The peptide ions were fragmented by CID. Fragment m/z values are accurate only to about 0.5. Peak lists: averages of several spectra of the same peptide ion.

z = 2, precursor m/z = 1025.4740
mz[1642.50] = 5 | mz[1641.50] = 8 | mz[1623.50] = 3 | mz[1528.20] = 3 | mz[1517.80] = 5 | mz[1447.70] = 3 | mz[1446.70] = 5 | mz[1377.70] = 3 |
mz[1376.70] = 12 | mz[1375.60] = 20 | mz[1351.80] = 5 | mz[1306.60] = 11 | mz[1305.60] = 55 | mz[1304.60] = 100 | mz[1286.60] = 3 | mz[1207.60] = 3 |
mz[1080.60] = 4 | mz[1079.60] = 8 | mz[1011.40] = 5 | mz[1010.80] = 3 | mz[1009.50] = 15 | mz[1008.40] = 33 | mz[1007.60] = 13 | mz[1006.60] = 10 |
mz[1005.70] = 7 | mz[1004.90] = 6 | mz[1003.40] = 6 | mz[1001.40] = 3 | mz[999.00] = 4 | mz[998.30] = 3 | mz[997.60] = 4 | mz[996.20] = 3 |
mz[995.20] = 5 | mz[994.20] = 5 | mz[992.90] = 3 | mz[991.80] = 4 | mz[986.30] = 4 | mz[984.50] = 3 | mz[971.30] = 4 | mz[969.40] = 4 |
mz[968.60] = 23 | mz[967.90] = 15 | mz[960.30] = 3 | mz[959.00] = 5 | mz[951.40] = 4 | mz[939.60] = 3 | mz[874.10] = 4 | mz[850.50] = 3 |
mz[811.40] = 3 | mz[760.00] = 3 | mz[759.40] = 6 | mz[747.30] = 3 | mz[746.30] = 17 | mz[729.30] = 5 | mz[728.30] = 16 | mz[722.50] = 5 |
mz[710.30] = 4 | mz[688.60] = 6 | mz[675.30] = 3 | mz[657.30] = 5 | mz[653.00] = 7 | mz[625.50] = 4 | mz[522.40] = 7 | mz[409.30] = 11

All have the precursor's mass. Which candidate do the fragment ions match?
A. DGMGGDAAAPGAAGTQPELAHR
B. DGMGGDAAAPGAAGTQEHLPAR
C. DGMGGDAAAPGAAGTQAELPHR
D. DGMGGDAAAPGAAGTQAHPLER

C, DGMGGDAAAPGAAGTQAELPHR. The number of matched b and y ions is 20 for A, 19 for B, 23 for C and 19 for D.

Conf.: secure, 99%
Matched peaks: y3 (409.30), y4 (522.40), y13++ (653.00), b8-H2O (657.30), b8 (675.30), y6 (722.50), b9-H2O (728.30), b9-H2O 13C (729.30), b9 (746.30), b9 13C (747.30), y16++ (759.40), y7 (850.50), y19++ (874.10), y20++ (939.60), y8 (951.40), y21++ (967.90), b12 (971.30), y9 (1008.40), y9 13C (1009.50), y10 (1079.60), y10 13C (1080.60), y12 (1207.60), y13-H2O (1286.60), y13 (1304.60), y13 13C (1305.60), y14 (1375.60), y14 13C (1376.70), y15 (1446.70), y15 13C (1447.70), y16 (1517.80), b19 (1641.50), b19 13C (1642.50)